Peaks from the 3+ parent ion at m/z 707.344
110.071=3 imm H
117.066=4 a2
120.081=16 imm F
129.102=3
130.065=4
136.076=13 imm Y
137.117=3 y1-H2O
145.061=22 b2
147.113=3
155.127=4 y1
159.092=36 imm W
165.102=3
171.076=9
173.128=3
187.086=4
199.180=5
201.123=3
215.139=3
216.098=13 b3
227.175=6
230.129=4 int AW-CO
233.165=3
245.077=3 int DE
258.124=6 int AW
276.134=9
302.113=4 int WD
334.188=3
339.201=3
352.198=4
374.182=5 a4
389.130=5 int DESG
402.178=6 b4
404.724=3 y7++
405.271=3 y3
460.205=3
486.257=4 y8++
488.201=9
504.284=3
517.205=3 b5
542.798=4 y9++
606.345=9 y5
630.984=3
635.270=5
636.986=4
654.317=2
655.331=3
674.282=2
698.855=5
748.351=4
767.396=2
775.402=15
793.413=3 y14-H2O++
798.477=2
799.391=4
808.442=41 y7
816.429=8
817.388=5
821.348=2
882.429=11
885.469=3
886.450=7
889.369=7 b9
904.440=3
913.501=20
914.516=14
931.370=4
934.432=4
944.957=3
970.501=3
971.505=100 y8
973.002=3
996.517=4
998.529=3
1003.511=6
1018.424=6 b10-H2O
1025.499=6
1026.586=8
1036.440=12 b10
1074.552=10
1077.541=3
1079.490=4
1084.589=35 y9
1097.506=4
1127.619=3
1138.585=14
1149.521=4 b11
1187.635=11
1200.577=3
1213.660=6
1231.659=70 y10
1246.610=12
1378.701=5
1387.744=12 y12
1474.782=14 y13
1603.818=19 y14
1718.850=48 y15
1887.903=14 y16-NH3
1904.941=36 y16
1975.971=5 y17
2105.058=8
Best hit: SGAWDESGVFIYTTSNHIK[Label:13C(6)15N(2)], near certain
PTMs: a heavy SILAC label on K19; Explained intensity: 64%; Protein: Coatomer subunit alpha (COPA, P53621); Species: Homo sapiens

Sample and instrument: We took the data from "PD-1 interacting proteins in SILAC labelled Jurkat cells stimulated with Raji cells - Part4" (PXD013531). The sample under study is from Homo sapiens. Sample conditions: strain: Jurkat T cells with heavy-labelled Raji B cells; material: PD-1-OST affinity-purified complexes from cell lysate; extract: Strep-Tactin affinity purification. The digestion used trypsin. Mass spectrometer used: Orbitrap Fusion Lumos. The peak lists were processed by MaxQuant, which moves fragments of known charge to their 1+ m/z.